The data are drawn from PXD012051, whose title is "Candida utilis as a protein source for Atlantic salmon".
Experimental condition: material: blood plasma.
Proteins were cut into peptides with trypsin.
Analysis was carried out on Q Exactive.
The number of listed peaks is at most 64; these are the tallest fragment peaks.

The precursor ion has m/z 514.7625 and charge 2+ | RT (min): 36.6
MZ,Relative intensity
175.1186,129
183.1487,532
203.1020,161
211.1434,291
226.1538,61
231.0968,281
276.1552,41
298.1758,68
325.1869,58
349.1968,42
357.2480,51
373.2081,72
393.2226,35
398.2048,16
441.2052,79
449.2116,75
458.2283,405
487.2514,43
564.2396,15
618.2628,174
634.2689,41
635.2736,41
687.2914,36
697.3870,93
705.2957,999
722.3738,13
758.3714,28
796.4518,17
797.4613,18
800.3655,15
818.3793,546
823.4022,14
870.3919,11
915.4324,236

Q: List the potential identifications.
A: IPLSC(cam)PEGR (99%)

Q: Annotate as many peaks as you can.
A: 705.2957 (y(6)); 818.3793 (y(7)); 183.1487 (a(2)); 211.1434 (b(2)); 915.4324 (y(8)); 618.2628 (y(5)); 175.1186 (y(1)); 441.2052 (y(4)-17); 449.2116 (y(8)-18^2); 298.1758 (PLS internal); 687.2914 (y(6)-18); 800.3655 (y(7)-18)

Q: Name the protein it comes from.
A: Complement component C7 (CO7, B5X0R1), residues 653 to 661.

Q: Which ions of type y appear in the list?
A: y1, y5, y6, y7 and y8.

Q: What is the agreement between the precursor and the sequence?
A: Taking 514.7633 as the calculated m/z, the error equals -1.6 ppm.

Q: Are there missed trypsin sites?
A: Zero.